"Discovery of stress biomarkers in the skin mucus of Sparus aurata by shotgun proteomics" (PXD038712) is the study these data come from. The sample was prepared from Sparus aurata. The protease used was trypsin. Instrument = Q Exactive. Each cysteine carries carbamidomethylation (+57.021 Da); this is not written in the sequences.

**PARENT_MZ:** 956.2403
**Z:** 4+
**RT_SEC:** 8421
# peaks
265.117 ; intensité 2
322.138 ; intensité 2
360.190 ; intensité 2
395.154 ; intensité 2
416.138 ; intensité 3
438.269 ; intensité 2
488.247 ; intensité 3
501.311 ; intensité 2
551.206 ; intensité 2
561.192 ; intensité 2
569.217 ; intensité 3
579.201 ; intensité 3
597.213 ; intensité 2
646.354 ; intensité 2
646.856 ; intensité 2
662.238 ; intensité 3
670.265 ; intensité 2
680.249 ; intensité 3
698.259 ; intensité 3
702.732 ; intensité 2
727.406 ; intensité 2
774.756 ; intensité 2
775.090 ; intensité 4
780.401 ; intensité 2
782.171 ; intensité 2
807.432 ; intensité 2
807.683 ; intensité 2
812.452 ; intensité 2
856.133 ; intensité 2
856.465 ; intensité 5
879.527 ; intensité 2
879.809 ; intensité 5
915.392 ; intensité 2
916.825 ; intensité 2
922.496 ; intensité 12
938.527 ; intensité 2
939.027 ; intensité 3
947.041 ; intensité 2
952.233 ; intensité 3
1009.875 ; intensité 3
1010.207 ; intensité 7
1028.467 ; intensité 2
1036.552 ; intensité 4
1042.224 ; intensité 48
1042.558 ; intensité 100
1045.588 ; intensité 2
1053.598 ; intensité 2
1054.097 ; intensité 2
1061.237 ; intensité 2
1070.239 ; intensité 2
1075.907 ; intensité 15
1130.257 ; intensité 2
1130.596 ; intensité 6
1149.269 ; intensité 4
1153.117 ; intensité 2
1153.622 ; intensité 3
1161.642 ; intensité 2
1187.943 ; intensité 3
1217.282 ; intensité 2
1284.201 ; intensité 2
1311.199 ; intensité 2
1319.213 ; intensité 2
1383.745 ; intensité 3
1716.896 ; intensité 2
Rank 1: SSSDGYTPYVQAMLSEGGVPQRPVVFVSRPELVNR (90%)
PTMs: none
Formula: C168H265N47O53S
Monoisotopic mass: 3820.9207 Da
Bond coverage: 14 of 34
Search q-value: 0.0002
Source protein: Apoptotic protease-activating factor 1 (APAF1, A0A671VQ00)
Residues: 103-137
Neutral mass: 3820.932 Da
Residues the ladder does not order: S1-D4, Y9-V10, S15-E16, G17-V19, P20-R29, P30-E31, L32-R35
Peak identities: 1042.558 y28+++ iso1, 1042.224 y28+++, 1075.907 y29+++, 922.496 y25+++, 1010.207 y27+++ iso1, 1130.596 y30+++ iso1, 856.465 y23+++ iso1, 879.809 y24+++, 1149.269 y31+++, 775.090 y21+++ iso1, 680.249 b7-H2O, 698.259 b7, 939.027 y16-NH3++ iso1, 1153.622 y21-NH3++ iso1, 1009.875 y27+++, 569.217 a6, 416.138 b5-H2O, 579.201 b6-H2O, 488.247 int(PYVQ), 812.452 y22+++, 1054.097 y19++ iso1, 360.190 int(PYV), 774.756 y21+++, 727.406 y6, 938.527 y16-NH3++, 501.311 y4, 856.133 y23+++, 1319.213 y24++, 1130.257 y30+++, 670.265 a7, 597.213 b6, 702.732 y19+++, 322.138 int(GYT), 1153.117 y21-NH3++, 1161.642 y21++, 1053.598 y19++, 947.041 y16++